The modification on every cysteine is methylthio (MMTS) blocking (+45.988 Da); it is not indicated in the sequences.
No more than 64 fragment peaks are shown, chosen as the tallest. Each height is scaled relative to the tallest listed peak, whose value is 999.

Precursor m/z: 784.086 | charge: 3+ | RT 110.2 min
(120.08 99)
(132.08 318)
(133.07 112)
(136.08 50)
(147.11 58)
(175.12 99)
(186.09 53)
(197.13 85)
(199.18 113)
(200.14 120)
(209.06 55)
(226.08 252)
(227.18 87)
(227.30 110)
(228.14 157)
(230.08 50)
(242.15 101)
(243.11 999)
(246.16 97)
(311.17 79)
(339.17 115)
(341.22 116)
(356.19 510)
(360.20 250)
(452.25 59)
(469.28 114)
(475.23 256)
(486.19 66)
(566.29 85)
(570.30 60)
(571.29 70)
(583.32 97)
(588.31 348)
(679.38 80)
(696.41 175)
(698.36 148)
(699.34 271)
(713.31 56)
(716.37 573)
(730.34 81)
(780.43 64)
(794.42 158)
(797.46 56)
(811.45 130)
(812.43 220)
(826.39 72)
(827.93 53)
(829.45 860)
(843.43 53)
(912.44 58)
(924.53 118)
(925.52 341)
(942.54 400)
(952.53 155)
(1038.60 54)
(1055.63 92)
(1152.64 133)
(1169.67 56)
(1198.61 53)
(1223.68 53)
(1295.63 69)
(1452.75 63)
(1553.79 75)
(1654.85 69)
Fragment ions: 175.12 y1 +R; 246.16 y2 +A; 360.20 y3 +N; 475.23 y4 +D; 588.31 y5 +I; 716.37 y6 +Q; 829.45 y7 +L; 942.54 y8 +L; 1055.63 y9 +I; 1152.64 y10 +N[Ammonia-loss]; 1223.68 y11 +A; 1452.75 y13 +DN; 1553.79 y14 +T; 1654.85 y15 +T; 827.93 y15(2+); 243.11 b2 +NQ; 356.19 b3 +I; 469.28 b4 +L; 583.32 b5 +N; 696.41 b6 +L; 797.46 b7 +T; 1198.61 b11; 1295.63 b12 +N[Ammonia-loss]; 570.30 y5-18; 571.29 y5-17; 698.36 y6-18; 699.34 y6-17; 811.45 y7-18; 812.43 y7-17; 924.53 y8-18; 925.52 y8-17; 1038.60 y9-17; 226.08 b2-17; 339.17 b3-17; 452.25 b4-17; 566.29 b5-17; 679.38 b6-17; 780.43 b7-17; 186.09 int(NA); 199.18 int(IL-28); 200.14 int(LN-28); 227.18 int(IL); 228.14 int(LN); 230.08 int(DN); 242.15 int(QI); 341.22 int(ILN)
Proposed sequence: NQILNLTTDNAN[Ammonia-loss]ILLQIDNAR
Match confidence: fair

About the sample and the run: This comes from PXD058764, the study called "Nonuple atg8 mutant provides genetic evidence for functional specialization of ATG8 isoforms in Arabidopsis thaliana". The biological material was derived from Arabidopsis thaliana. Sample details: strain: Col-0; material: seedlings, 7-day-old; extract: streptavidin pull-down of biotinylated proteins, on-bead trypsin digest. The proteins had been digested by trypsin. Peptides were fragmented with HCD and the spectra were recorded on Orbitrap Exploris 480.